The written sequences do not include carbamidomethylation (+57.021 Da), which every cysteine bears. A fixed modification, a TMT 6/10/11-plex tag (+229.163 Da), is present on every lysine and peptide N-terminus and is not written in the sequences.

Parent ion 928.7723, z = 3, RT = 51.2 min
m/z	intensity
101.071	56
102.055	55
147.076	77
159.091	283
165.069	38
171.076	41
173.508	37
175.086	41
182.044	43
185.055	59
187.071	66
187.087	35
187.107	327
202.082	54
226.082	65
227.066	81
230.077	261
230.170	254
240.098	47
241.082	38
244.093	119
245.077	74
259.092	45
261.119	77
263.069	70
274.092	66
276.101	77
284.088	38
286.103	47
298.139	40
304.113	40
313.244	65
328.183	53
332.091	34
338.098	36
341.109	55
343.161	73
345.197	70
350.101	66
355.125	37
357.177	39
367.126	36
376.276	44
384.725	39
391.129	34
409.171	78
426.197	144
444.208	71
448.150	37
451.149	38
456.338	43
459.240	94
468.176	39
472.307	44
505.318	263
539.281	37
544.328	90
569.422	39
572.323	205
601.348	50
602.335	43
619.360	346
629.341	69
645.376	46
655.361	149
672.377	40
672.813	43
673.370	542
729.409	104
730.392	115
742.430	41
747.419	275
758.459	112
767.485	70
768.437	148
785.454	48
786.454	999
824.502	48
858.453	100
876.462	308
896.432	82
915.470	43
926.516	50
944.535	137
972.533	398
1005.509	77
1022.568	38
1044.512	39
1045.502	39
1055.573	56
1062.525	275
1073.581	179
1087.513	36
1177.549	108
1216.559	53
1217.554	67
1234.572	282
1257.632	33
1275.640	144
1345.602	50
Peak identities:
505.318  y_2 +KE
619.360  y_3 +N
747.419  y_4 +Q
876.462  y_5 +E
1005.509  y_6 +E
1062.525  y_7 +G
1177.549  y_8 +D
1234.572  y_9 +G
345.197  b_1 +D
459.240  b_2 +N
572.323  b_3 +L
673.370  b_4 +T
786.454  b_5 +L
972.533  b_6 +W
1073.581  b_7 +T
1275.640  b_9 +SD
601.348  y_3-H2O
602.335  y_3-NH3
729.409  y_4-H2O
730.392  y_4-NH3
858.453  y_5-H2O
1044.512  y_7-H2O
1045.502  y_7-NH3
1216.559  y_9-H2O
1217.554  y_9-NH3
1345.602  y_10-NH3
672.813  y_10-H2O++
655.361  b_4-H2O
768.437  b_5-H2O
1055.573  b_7-H2O
1257.632  b_9-H2O
544.328  a_3
645.376  a_4
758.459  a_5
944.535  a_6
187.071  int(GE)
230.077  int(GDG)
241.082  int(EE-H2O)
259.092  int(EE)
263.069  int(DM(+15.99))
276.101  int(M(+15.99)Q)
286.103  int(TSD-H2O)
304.113  int(TSD)
332.091  int(SDM(+15.99)-H2O)
350.101  int(SDM(+15.99))
391.129  int(DM(+15.99)Q)
448.150  int(DM(+15.99)QG)
451.149  int(TSDM(+15.99))
472.307  int(NK)
101.071  Imm-Q
102.055  Imm-E
159.091  Imm-W
230.170  intact tag
Best match: DNLTLWTSDM(+15.99)QGDGEEQNKE
Match confidence: 0.99
Alternatives: none
Formula: C110[13C]8H184N28[15N]2O45S; Calculated mass: 2783.2962 Da; Precursor mass error: -0.4 ppm; Share of listed intensity explained: 73%; Cleavages seen: 16 of 19; Taxon: Homo sapiens; Residues the ladder does not order: S8-D9, M10-Q11, K19-E20

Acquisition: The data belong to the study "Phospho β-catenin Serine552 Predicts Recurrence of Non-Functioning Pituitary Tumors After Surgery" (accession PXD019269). The sample analysed here came from Homo sapiens. The digestion used trypsin. Which instrument and fragmentation? LTQ Orbitrap and HCD.